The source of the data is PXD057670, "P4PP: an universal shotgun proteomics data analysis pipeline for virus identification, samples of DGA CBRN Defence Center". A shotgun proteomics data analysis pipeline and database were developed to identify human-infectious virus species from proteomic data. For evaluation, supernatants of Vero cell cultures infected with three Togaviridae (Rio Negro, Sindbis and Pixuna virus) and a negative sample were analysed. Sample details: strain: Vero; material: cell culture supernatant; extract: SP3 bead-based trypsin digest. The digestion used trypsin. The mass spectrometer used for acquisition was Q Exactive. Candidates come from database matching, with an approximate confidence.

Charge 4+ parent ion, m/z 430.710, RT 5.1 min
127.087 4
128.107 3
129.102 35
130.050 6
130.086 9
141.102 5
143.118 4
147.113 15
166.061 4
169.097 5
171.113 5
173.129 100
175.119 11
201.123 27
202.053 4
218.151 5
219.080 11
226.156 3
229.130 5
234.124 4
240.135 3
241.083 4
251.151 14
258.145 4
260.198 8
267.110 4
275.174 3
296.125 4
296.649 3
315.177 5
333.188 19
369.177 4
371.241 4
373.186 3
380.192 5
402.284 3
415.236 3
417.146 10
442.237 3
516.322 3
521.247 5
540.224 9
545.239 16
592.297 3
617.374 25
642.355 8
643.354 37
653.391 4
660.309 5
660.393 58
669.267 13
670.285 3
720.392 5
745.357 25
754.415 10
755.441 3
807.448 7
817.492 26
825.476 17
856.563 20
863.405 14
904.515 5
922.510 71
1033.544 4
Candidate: IHEGCEEPATHNALAK
Assignment confidence: firm, 99%
Chemical formula: C72H114N22O25S; Theoretical neutral mass: 1718.8046 Da; Matched intensity: 30%; Backbone bonds with an ion: 9 of 15; Precursor neutral mass: 1718.811 Da
Fragment matches:
y1-H2O 129.102
y1-NH3 130.086
y1 147.113
y2-NH3 201.123
y2 218.151
b2 251.151
b3 380.192
y5 516.322
internal PATHN 521.247
b5 540.224
b6 669.267
y7 754.415
y8-H2O 807.448
y9 922.510
y10-H2O 1033.544